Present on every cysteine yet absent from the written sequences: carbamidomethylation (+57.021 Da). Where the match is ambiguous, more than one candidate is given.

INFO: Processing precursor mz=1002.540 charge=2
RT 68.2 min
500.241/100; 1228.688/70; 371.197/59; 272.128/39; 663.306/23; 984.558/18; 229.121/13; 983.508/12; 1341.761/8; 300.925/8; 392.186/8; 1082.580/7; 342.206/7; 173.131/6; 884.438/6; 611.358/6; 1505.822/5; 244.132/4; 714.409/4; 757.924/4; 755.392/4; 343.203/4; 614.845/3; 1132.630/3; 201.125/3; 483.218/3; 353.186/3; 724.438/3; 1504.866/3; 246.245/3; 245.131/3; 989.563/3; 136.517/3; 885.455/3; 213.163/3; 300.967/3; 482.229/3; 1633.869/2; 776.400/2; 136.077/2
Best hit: [Carbamyl]-DIVEYIPFPYLHEVVK, 0.80; alternatively none of these, 0.20
Measured neutral mass: 2003.065 Da
Matched peaks: 611.358 is y5, 724.438 is y6 +L, 984.558 is y8 +PY, 1228.688 is y10 +PF, 614.845 is y10++, 1341.761 is y11 +I, 1633.869 is y13 +EY, 272.128 is b2 +[Carbamyl]-DI, 371.197 is b3 +V, 500.241 is b4 +E, 663.306 is b5 +Y, 776.400 is b6 +I, 353.186 is b3-H2O, 482.229 is b4-H2O, 244.132 is a2, 343.203 is a3, 201.125 is internal-VE-CO, 213.163 is internal-IV, 229.121 is internal-VE, 245.131 is internal-PF, 342.206 is internal-IVE, 392.186 is internal-VEY, 755.392 is internal-PFPYLH, 136.077 is Y immonium

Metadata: Sample details: material: bacterial cells; medium: meat simulation medium; time: exponential growth phase. Protease used: trypsin. Acquisition details: instrument Q Exactive HF-X, fragmentation HCD.